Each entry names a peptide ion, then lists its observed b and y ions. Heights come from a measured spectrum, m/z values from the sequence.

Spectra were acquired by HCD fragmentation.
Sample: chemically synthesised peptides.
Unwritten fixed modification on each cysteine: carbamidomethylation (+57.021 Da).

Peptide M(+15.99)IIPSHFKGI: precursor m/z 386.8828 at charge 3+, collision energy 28
132.102(96)[y1] 189.123(119)[y2] 261.127(73)[b2] 301.176(225)[y5^2] 317.218(149)[y3] 344.692(109)[y6^2] 374.211(70)[b3] 393.219(999)[y7^2] 449.761(158)[y8^2] 464.287(250)[y4]
471.264(12)[b4] 558.296(33)[b5] 601.346(184)[y5] 688.378(181)[y6] 785.430(225)[y7]

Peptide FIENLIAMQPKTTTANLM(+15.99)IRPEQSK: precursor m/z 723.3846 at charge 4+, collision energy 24
147.113(38)[y1] 234.145(12)[y2] 261.160(268)[b2] 362.203(10)[y3] 390.202(77)[b3] 504.245(58)[b4] 588.299(20)[y5] 610.996(56)[y16^3] 617.329(90)[b5] 653.682(32)[y17^3]
697.363(124)[y18^3] 702.369(41)[y12^2] 721.042(428)[y19^3] 730.413(17)[b6] 758.736(612)[y20^3] 796.431(162)[y21^3] 803.417(27)[y14^2] 834.445(298)[y22^3] 867.464(21)[y15^2] 877.460(999)[y23^3]
915.154(76)[y24^3] 915.475(76)[b24^3] 915.991(58)[y16^2] 980.020(27)[y17^2] 1081.059(47)[y19^2]

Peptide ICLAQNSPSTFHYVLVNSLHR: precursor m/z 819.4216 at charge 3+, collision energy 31
175.119(355)[y1] 274.122(999)[b2] 312.178(71)[y2] 387.206(330)[b3] 425.262(54)[y3] 458.243(109)[b4] 512.294(82)[y4] 619.344(79)[y10^2] 626.337(217)[y5] 725.405(231)[y6]
743.402(63)[y12^2] 760.354(70)[b13^2] 835.444(512)[y14^2] 838.489(298)[y7] 878.960(240)[y15^2] 935.982(284)[y16^2] 937.558(294)[y8] 1000.011(177)[y17^2] 1035.529(564)[y18^2] 1092.071(413)[y19^2]
1100.621(370)[y9] 1237.680(212)[y10] 1384.748(74)[y11] 1669.881(65)[y14]

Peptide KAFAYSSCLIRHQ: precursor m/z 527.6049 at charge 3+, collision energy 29
147.076(999)[y1] 200.139(98)[b2] 220.622(31)[y3^2] 277.164(37)[y4^2] 284.135(112)[y2] 333.706(45)[y5^2] 413.721(75)[y6^2] 418.245(70)[b4] 440.236(292)[y3] 457.237(112)[y7^2]
500.753(169)[y8^2] 553.320(335)[y4] 582.285(327)[y9^2] 617.803(338)[y10^2] 649.340(172)[b11^2] 666.405(185)[y5] 668.340(68)[b6] 691.338(721)[y11^2] 717.869(345)[b12^2] 726.856(738)[y12^2]
755.372(89)[b7] 826.435(113)[y6] 913.467(97)[y7] 915.403(64)[b8] 1000.499(96)[y8] 1163.563(45)[y9] 1234.600(35)[y10]

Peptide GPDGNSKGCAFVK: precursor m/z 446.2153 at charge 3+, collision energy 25
147.113(76)[y1] 155.081(131)[b2] 197.128(1)[y3^2] 246.181(30)[y2] 270.108(64)[b3] 312.662(2)[y5^2] 327.130(7)[b4] 328.654(3)[b7^2] 341.173(5)[y6^2] 393.250(14)[y3]
405.221(10)[y7^2] 437.180(2)[b9^2] 441.173(3)[b5] 448.737(49)[y8^2] 464.287(22)[y4] 472.698(6)[b10^2] 505.758(47)[y9^2] 528.205(3)[b6] 534.269(301)[y10^2] 546.232(8)[b11^2]
591.782(999)[y11^2] 624.317(12)[y5] 640.309(26)[y12^2] 656.300(3)[b7] 681.339(103)[y6] 809.434(13)[y7] 896.466(12)[y8] 944.389(5)[b10] 1091.458(7)[b11]

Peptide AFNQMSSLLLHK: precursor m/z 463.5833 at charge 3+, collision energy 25
147.113(234)[y1] 219.113(631)[b2] 255.674(72)[y4^2] 284.172(359)[y2] 355.732(160)[y6^2] 397.256(288)[y3] 399.248(96)[y7^2] 464.768(297)[y8^2] 510.340(470)[y4] 528.797(171)[y9^2]
585.819(999)[y10^2] 623.424(248)[y5] 659.353(236)[y11^2] 710.456(429)[y6] 797.488(715)[y7] 928.528(962)[y8]

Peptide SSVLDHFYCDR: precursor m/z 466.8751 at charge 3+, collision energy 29
175.071(287)[b2] 175.119(143)[y1] 274.140(22)[b3] 290.146(19)[y2] 320.158(3)[b6^2] 380.658(12)[y5^2] 387.224(3)[b4] 393.693(3)[b7^2] 449.187(551)[y6^2] 450.177(174)[y3]
506.701(444)[y7^2] 555.240(32)[b9^2] 563.243(991)[y8^2] 612.777(999)[y9^2] 639.310(10)[b6] 656.293(370)[y10^2] 760.308(412)[y5] 897.367(103)[y6] 1012.394(118)[y7] 1125.478(26)[y8]

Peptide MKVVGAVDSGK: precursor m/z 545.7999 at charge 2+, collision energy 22
147.113(29)[y1] 204.134(13)[y2] 260.143(704)[b2] 291.166(196)[y3] 359.211(448)[b3] 406.193(47)[y4] 416.232(12)[y9^2] 458.280(261)[b4] 480.280(210)[y10^2] 505.262(49)[y5]
515.301(30)[b5] 576.299(68)[y6] 586.338(34)[b6] 633.320(523)[y7] 685.407(26)[b7] 732.389(624)[y8] 800.433(126)[b8] 831.457(999)[y9] 944.487(20)[b10] 959.552(44)[y10]

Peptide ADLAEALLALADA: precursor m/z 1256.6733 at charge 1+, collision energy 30
300.155(192)[b3] 371.193(229)[b4] 500.235(363)[b5] 571.272(676)[b6] 684.356(999)[b7] 797.440(721)[b8] 868.477(470)[b9]

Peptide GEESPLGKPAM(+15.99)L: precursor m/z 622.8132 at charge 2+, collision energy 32
132.102(19)[y1] 187.071(729)[b2] 279.137(111)[y2] 316.114(208)[b3] 350.174(25)[y3] 373.217(8)[y7^2] 403.146(145)[b4] 421.744(539)[y8^2] 447.227(476)[y4] 448.230(66)[b9^2]
465.260(70)[y9^2] 500.199(26)[b5] 575.322(78)[y5] 613.283(45)[b6] 632.344(492)[y6] 670.304(27)[b7] 745.428(222)[y7] 798.399(36)[b8] 842.480(999)[y8] 895.452(8)[b9]
929.512(234)[y9] 966.489(42)[b10] 1058.555(61)[y10] 1113.525(11)[b11]

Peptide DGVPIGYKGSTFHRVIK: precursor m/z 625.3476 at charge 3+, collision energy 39
147.113(999)[y1] 173.056(270)[b2] 260.197(258)[y2] 272.124(163)[b3] 515.366(190)[y4] 522.801(82)[y9^2] 586.849(271)[y10^2] 652.425(159)[y5] 668.380(123)[y11^2] 696.891(421)[y12^2]
753.433(204)[y13^2] 799.494(113)[y6] 801.959(292)[y14^2] 900.541(174)[y7] 987.573(120)[y8] 1044.595(846)[y9] 1172.690(280)[y10] 1392.775(137)[y12]

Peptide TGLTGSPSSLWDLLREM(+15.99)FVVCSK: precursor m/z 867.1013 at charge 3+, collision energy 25
159.076(106)[b2] 272.160(258)[b3] 373.208(198)[b4] 394.175(48)[y3] 430.230(65)[b5] 493.244(40)[y4] 517.262(137)[b6] 699.368(35)[y11^2] 756.881(34)[y12^2] 849.921(61)[y13^2]
906.463(41)[y14^2] 949.979(52)[y15^2] 1042.021(999)[y17^2] 1054.030(36)[b19^2] 1085.537(222)[y18^2] 1114.048(723)[y19^2] 1164.572(601)[y20^2]

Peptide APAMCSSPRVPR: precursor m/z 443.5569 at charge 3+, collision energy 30
169.097(150)[b2] 175.119(51)[y1] 240.134(56)[b3] 272.172(9)[y2] 356.217(9)[y6^2] 399.733(54)[y7^2] 479.748(243)[y8^2] 545.268(467)[y9^2] 580.787(999)[y10^2] 629.313(218)[y11^2]

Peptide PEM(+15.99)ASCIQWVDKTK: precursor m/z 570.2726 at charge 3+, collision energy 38
147.113(999)[y1] 227.103(634)[b2] 248.160(277)[y2] 374.138(233)[b3] 376.255(249)[y3] 445.175(371)[b4] 491.282(475)[y4] 532.207(207)[b5] 590.351(401)[y5] 692.238(202)[b6]
776.430(434)[y6] 904.489(162)[y7]